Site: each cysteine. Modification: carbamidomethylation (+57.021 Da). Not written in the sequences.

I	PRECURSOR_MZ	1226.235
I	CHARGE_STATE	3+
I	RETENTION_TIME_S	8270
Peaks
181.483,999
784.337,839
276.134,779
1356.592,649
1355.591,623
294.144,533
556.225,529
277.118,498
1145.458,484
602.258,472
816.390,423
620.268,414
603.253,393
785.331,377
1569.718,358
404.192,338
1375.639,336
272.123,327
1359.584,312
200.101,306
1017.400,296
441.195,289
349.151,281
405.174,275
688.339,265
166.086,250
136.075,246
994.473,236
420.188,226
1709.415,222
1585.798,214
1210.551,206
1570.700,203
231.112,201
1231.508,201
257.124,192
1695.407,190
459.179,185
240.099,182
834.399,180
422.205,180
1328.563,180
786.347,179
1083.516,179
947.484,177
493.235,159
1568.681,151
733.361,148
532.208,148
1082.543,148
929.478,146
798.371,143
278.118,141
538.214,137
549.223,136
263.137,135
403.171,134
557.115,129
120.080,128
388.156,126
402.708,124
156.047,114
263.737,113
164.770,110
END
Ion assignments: y1 +F (166.086), y2 +Q (294.144), y3 +Q (422.205), y4 +A (493.235), y12 (1375.639), y14 +PL (1585.798), b3 +EAA (272.123), b5 +YN (549.223), b6 +A (620.268), b7 +I (733.361), b8 +T (834.399), b9 +L (947.484), y2-H2O (276.134), y2-NH3 (277.118), y3-H2O (404.192), y3-NH3 (405.174), y23-H2O²⁺ (1356.592), b5-NH3 (532.208), b6-H2O (602.258), b8-H2O (816.390), b9-H2O (929.478), b14-NH3 (1569.718), internal-AYN (349.151), internal-AAYN (420.188), internal-PDLD (441.195), internal-PDLDD (556.225), immonium F (120.080), immonium Y (136.075)
Top hit: EAAYNAITLPEEFHDFDQPLPDLDDIDVAQQF
Certainty: 90%
Modifications: none
Monoisotopic mass: 3675.6893 Da
Cleavages seen: 12 of 31
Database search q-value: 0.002
Protein: Double-strand-break repair protein rad21 homolog (RAD21, O60216)
Protein's organism: Homo sapiens
Peptide ends: one end was not made by the enzyme
Residues whose order the peaks leave open: E1-A3, Y4-N5, P10-Q18, P19-L20, P21-V28

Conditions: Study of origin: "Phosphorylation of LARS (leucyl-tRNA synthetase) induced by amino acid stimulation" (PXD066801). The sample was prepared from Homo sapiens. The study asks which post-translational modifications leucyl-tRNA synthetase (LARS) acquires when cells are stimulated with amino acids, linked to its lysosomal, mTORC1-activating role. FLAG-tagged LARS expressed in HEK293T cells was affinity-purified after 24 h amino acid starvation or after 1 h amino acid restimulation, and the LARS gel band was analysed for phosphorylation. Conditions of this sample: strain: HEK293T; material: cells; genotype: overexpression of FLAG-tagged LARS; extract: anti-FLAG affinity purification, in-gel digest of LARS band. Digestion: trypsin. The measurements were made on Orbitrap Eclipse.